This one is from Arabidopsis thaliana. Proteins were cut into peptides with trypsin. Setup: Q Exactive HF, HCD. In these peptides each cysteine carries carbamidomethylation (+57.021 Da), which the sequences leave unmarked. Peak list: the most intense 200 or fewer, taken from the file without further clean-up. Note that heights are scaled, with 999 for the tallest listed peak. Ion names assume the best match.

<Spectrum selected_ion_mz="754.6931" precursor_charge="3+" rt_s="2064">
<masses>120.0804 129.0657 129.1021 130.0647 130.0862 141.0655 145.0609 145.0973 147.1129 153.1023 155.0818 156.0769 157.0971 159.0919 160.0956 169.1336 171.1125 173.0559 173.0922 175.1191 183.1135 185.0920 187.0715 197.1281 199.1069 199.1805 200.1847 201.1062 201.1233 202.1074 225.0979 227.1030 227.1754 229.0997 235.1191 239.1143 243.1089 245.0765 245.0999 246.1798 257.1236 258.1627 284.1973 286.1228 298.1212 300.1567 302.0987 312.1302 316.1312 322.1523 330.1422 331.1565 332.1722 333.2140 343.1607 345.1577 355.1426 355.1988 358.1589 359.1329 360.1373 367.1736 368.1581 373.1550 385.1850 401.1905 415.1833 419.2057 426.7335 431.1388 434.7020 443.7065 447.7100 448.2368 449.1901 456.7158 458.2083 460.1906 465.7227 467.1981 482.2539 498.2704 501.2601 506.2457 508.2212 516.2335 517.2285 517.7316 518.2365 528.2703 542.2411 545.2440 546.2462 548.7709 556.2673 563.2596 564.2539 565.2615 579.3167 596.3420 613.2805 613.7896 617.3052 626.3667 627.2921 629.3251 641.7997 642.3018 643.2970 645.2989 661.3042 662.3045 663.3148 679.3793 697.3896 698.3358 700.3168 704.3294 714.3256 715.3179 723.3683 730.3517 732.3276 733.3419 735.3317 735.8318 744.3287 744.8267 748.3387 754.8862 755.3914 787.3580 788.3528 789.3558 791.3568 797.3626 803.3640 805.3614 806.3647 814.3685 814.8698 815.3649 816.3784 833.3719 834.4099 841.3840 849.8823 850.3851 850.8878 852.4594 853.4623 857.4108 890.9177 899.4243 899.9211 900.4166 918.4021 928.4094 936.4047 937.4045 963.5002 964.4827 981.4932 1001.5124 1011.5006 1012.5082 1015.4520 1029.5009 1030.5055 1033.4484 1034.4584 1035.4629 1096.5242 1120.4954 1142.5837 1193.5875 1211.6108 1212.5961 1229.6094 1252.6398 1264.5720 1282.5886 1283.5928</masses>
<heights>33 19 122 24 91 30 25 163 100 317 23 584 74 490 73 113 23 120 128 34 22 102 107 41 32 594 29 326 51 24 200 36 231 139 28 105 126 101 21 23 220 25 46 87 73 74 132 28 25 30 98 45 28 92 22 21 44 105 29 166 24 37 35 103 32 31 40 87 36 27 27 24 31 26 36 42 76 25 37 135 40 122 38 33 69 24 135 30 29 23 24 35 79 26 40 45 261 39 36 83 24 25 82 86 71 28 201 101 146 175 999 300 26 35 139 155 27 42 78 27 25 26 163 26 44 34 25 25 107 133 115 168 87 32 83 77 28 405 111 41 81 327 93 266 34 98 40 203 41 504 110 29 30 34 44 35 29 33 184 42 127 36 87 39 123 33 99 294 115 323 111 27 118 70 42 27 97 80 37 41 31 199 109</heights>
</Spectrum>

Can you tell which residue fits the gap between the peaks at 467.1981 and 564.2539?
A residue mass of 97.0528, that of proline (P), matches the observed gap of 97.0558.

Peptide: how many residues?
Residue count: 22.

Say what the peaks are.
243.1089 → y2
330.1422 → y3
467.1981 → y4
564.2539 → y5
661.3042 → y6
331.1565 → y6++
748.3387 → y7
805.3614 → y8
936.4047 → y9
1033.4484 → y10
517.2285 → y10++
1120.4954 → y11
173.0922 → b2
645.2989 → b6
732.3276 → b7
833.3719 → b8
465.7227 → b9++
1029.5009 → b10
1142.5837 → b11
1229.6094 → b12
225.0979 → y2-H2O
312.1302 → y3-H2O
449.1901 → y4-H2O
546.2462 → y5-H2O
643.2970 → y6-H2O
322.1523 → y6-H2O++
787.3580 → y8-H2O
918.4021 → y9-H2O
1015.4520 → y10-H2O
508.2212 → y10-H2O++
155.0818 → b2-H2O
343.1607 → b4-H2O
627.2921 → b6-H2O
714.3256 → b7-H2O
815.3649 → b8-H2O
456.7158 → b9-H2O++
1011.5006 → b10-H2O
506.2457 → b10-H2O++
1211.6108 → b12-H2O
145.0973 → a2
617.3052 → a6
1001.5124 → a10
145.0609 → internal-GS
157.0971 → internal-SP-CO
169.1336 → internal-PV-CO
171.1125 → internal-TP-CO
183.1135 → internal-LS-H2O
185.0920 → internal-SP
197.1281 → internal-PV
199.1069 → internal-TP
201.1062 → internal-PM-CO
201.1233 → internal-LS
229.0997 → internal-PM
235.1191 → internal-PH
286.1228 → internal-PMG
298.1212 → internal-SPM-H2O
316.1312 → internal-SPM
332.1722 → internal-PPH
373.1550 → internal-SPMG
419.2057 → internal-SPPH
120.0804 → imm. F
202.1074 → internal-PM-CO isotope
517.7316 → y10++ isotope
518.2365 → y10++ 2nd isotope
565.2615 → y5 isotope
662.3045 → y6 isotope
806.3647 → y8 isotope
937.4045 → y9 isotope
1012.5082 → b10-H2O isotope
1030.5055 → b10 isotope
1034.4584 → y10 isotope
1035.4629 → y10 2nd isotope

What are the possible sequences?
TATSFHSTPVLSPMGSPPHSHS
Posterior probability: 0.99

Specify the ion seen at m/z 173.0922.
Identity of m/z 173.0922: b2 - the first 2 residues (TA), charge 1+.

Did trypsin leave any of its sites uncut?
Count: 0.

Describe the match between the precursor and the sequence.
Referenced to the computed m/z of 754.6918, the error is +1.7 ppm.